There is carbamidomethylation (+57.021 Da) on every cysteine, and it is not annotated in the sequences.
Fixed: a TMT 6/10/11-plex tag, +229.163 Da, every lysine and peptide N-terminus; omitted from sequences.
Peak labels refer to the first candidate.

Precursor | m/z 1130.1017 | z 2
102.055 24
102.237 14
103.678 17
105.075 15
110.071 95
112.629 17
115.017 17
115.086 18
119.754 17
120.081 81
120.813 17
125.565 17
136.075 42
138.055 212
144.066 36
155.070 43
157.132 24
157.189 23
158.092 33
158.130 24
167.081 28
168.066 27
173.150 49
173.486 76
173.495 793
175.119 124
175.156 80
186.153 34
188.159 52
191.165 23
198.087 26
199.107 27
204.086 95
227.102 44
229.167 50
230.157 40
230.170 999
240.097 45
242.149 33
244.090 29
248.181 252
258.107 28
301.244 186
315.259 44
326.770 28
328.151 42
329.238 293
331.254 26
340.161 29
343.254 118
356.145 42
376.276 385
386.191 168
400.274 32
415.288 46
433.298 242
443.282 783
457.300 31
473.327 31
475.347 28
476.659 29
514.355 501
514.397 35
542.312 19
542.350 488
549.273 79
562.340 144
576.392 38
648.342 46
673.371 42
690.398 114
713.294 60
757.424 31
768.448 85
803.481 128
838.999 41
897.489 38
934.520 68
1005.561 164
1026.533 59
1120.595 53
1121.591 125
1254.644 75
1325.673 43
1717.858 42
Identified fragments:
y1: 376.276
y2: 433.298
y3: 562.340
y4: 690.398
y5: 803.481
y6: 934.520
y7: 1005.561
y8: 1120.595
y13: 1717.858
b1: 329.238
b2: 443.282
b3: 542.350
b5: 768.448
b6: 897.489
b7: 1026.533
b9: 1254.644
b10: 1325.673
y4-NH3: 673.371
a1: 301.244
a2: 415.288
a3: 514.355
p-NH3^2: 1121.591
PE-CO internal: 199.107
PE internal: 227.102
QE-H2O internal: 240.097
LQ internal: 242.149
QE internal: 258.107
PEE internal: 356.145
PEEELD internal: 713.294
E immonium: 102.055
whole tag: 230.170
Proposed peptides:
1. VNVPEEELDAMLQEGK (0.99)
Mods: only the fixed ones
Monoisotopic mass: 2258.1870 Da
Cleavages seen: 14 of 15
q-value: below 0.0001

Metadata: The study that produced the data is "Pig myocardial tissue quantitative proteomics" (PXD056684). The sample under study is from Sus scrofa domesticus. Conditions of this sample: strain: Large White; material: myocardial tissue. Digestion protease: trypsin. Recorded with HCD fragmentation (instrument: Orbitrap Fusion).